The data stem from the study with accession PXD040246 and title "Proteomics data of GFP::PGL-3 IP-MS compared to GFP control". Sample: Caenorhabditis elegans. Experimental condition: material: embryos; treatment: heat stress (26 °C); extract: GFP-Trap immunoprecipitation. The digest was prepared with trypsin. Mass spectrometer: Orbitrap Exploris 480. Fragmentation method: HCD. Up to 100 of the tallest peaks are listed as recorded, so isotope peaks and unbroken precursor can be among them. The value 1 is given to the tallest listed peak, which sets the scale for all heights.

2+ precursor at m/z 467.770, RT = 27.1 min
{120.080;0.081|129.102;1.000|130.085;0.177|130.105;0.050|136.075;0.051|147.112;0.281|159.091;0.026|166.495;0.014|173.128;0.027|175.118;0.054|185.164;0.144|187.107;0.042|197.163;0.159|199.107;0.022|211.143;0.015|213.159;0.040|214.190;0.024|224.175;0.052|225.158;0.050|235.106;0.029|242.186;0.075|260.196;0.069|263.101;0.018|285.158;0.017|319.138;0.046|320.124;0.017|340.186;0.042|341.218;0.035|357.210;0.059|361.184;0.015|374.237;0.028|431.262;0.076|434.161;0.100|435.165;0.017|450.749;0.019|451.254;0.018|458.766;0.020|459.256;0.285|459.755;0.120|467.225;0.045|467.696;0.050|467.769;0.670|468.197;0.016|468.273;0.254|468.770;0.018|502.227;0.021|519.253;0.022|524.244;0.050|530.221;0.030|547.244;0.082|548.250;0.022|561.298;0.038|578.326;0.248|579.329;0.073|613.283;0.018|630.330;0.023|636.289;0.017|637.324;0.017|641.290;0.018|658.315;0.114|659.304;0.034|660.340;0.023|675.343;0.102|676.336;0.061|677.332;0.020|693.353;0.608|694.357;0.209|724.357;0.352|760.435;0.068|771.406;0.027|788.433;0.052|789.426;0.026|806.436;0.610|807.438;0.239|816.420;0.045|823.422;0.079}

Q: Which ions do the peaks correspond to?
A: 120.080 imm. F, 129.102 y(1)-H2O, 130.085 y(1)-NH3, 130.105 y(1)-H2O+i, 147.112 y(1), 214.190 a(2), 224.175 b(2)-H2O, 225.158 b(2)-NH3, 235.106 internal DF-CO, 242.186 b(2), 260.196 y(2), 263.101 internal DF, 319.138 internal FGN, 320.124 internal DFG, 340.186 b(3)-NH3, 357.210 b(3), 374.237 y(3), 431.262 y(4), 434.161 internal DFGN, 435.165 internal DFGN+i, 458.766 p-H2O^2, 459.256 p-NH3^2, 459.755 p-NH3^2+i, 467.769 p^2, 468.273 p^2+i, 468.770 p^2+2i, 561.298 b(5), 578.326 y(5), 579.329 y(5)+i, 658.315 b(6)-NH3, 675.343 b(6), 676.336 y(6)-NH3, 693.353 y(6), 694.357 y(6)+i, 760.435 a(7), 771.406 b(7)-NH3, 788.433 b(7), 806.436 y(7), 807.438 y(7)+i

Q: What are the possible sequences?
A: KLDFGNIK - 99%

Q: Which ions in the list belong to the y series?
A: y1, y2, y3, y4, y5, y6 and y7.

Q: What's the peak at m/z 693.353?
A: You are looking at y(6) at m/z 693.353, which corresponds to the last 6 residues (DFGNIK), charge 1+.